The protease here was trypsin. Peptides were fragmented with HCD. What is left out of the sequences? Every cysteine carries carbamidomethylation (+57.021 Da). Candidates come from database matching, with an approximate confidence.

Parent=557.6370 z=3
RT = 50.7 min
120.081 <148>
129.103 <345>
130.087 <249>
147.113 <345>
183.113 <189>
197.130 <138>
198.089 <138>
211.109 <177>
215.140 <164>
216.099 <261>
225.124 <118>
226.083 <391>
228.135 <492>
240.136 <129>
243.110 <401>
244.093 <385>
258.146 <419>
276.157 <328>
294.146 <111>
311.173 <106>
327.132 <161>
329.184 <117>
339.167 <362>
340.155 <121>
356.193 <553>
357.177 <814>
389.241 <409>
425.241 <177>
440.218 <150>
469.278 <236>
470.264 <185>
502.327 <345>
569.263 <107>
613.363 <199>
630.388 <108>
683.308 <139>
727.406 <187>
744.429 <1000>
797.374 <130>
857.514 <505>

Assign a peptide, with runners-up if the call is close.
INEINTEINQLIEK, probability 0.99

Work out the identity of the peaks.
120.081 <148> none
129.103 <345> y1-H2O
130.087 <249> y1-NH3
147.113 <345> y1
183.113 <189> none
197.130 <138> none
198.089 <138> int NT-H2O
211.109 <177> b2-NH3
215.140 <164> none
216.099 <261> int NT
225.124 <118> none
226.083 <391> int NE-H2O
228.135 <492> b2
240.136 <129> none
243.110 <401> int NQ
244.093 <385> int NE
258.146 <419> y2-H2O
276.157 <328> y2
294.146 <111> none
311.173 <106> none
327.132 <161> none
329.184 <117> a3
339.167 <362> b3-H2O
340.155 <121> b3-NH3
356.193 <553> int INQ
357.177 <814> b3
389.241 <409> y3
425.241 <177> none
440.218 <150> none
469.278 <236> int INQL
470.264 <185> b4
502.327 <345> y4
569.263 <107> none
613.363 <199> y5-NH3
630.388 <108> y5
683.308 <139> none
727.406 <187> y6-NH3
744.429 <1000> y6
797.374 <130> b7-NH3
857.514 <505> y7